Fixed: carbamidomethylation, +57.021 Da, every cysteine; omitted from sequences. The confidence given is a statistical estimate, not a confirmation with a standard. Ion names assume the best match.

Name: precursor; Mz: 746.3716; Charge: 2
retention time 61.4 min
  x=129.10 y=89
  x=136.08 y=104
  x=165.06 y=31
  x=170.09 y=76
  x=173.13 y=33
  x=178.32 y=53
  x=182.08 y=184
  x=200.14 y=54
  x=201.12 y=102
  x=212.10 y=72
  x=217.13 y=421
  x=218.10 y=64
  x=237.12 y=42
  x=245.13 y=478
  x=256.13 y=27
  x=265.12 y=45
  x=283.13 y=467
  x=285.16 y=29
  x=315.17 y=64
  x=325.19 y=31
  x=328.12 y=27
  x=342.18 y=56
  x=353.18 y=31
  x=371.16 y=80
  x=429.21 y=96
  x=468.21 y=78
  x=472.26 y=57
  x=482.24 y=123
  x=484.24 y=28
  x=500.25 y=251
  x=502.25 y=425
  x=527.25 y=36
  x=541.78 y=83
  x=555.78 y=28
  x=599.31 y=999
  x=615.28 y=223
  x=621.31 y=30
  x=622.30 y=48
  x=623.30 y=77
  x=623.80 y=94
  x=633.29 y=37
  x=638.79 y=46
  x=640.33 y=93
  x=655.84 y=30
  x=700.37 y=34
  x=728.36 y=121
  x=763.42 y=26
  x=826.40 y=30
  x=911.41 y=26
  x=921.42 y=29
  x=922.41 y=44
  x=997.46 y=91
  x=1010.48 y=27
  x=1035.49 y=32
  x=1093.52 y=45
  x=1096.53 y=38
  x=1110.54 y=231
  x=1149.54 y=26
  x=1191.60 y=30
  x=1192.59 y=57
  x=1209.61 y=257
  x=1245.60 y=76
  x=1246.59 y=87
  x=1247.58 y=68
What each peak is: 182.08 y1 +Y, 283.13 y2 +T, 200.14 b2 +AK, 315.17 b3 +D, 527.25 b5 +PD, 640.33 b6 +I, 826.40 b8 +GE, 997.46 b10 +NG, 1110.54 b11 +L, 555.78 b11++, 1209.61 b12 +V, 655.84 b13++ +T, 265.12 y2-H2O, 623.30 b6-NH3, 1093.52 b11-NH3, 1191.60 b12-H2O, 1192.59 b12-NH3, 285.16 internal NGL, 328.12 internal DPD, 136.08 immonium Y
Rank 1: AKDPDIGENGLVTY (0.99)
Mods: none
Monoisotopic mass: 1490.7253 Da
Cleavages seen: 9 of 13
Source protein: Cadherin-11 (CDH11, P55287)
Location: 292-305
Measured neutral mass: 1490.729 Da
Peptide ends: one end was not made by the enzyme
Order not fixed by the main ion series: A1-K2, P4-D5, G7-E8, N9-G10

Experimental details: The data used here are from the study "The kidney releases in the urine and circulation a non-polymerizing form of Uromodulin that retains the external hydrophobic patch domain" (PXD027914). The material is from Homo sapiens. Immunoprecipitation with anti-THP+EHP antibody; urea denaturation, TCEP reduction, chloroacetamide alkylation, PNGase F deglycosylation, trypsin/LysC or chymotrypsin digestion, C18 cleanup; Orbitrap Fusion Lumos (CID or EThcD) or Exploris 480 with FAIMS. Conditions of this sample: method: Orbitrap Fusion Lumos, chymotrypsin digest, EThcD. For digestion, chymotrypsin was used. MS2 fragmentation method: HCD.